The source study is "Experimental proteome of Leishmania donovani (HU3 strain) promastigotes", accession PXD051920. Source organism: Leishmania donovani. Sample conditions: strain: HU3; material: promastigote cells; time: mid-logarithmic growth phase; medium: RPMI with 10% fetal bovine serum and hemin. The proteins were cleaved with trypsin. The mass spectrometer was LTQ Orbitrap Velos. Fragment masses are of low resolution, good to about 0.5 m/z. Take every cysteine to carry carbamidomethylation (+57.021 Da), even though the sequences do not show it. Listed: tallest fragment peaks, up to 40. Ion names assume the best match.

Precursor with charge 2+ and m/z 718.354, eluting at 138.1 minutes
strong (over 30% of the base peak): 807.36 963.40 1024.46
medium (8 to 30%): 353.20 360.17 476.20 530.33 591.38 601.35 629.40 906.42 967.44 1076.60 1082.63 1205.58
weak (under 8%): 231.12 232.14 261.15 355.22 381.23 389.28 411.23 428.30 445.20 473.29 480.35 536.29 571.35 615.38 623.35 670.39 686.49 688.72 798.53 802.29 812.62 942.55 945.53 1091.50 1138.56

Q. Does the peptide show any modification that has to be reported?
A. No modifications to list.

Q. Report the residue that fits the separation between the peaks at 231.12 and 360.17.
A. They sit 129.05 apart, and that matches glutamate (E) (residue mass 129.04).

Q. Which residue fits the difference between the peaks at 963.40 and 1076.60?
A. Peak-to-peak difference 113.20; matches leucine or isoleucine (L/I), residue mass 113.08.

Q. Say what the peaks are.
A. 231.12 (b2), 232.14 (y2), 360.17 (b3), 473.29 (b4), 476.20 (y4), 530.33 (b5), 591.38 (y5), 601.35 (a6), 629.40 (b6), 807.36 (y7), 906.42 (y8), 942.55 (b9-H2O), 945.53 (y9-H2O), 963.40 (y9), 1076.60 (y10), 1091.50 (b10), 1205.58 (y11)

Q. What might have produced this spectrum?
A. VMELGVSEDMLGR, very strong

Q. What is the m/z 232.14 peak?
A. The annotation at m/z 232.14 is y2, which stands for the last 2 residues (GR), charge 1+.

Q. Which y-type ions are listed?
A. y2, y4, y5, y7, y8, y9, y10 and y11.